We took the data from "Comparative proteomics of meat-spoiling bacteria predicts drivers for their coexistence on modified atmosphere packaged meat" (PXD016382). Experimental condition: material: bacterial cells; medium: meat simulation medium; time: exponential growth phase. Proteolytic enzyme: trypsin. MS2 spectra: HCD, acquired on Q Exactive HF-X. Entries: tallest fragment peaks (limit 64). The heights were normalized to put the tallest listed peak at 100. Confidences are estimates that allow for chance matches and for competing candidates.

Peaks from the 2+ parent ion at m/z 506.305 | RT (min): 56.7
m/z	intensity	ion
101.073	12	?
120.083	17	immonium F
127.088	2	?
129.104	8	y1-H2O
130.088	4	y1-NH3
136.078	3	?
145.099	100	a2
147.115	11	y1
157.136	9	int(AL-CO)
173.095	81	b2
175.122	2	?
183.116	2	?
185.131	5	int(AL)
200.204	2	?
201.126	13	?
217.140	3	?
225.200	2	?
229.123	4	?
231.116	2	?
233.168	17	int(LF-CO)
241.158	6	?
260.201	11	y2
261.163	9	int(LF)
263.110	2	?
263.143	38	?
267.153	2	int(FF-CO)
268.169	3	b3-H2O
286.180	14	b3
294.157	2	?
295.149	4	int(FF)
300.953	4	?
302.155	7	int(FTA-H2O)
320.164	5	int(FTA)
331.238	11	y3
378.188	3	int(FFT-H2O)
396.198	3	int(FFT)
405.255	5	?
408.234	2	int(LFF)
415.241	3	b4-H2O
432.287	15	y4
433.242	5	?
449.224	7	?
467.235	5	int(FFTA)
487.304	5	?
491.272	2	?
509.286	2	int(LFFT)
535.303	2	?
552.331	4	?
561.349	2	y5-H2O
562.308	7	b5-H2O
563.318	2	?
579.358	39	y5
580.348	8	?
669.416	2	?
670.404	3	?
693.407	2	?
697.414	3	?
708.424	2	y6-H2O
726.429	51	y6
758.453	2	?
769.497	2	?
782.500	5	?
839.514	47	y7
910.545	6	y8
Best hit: TALFFTALK, probability 0.99
Modified residues: none | Formula: C50H78N10O12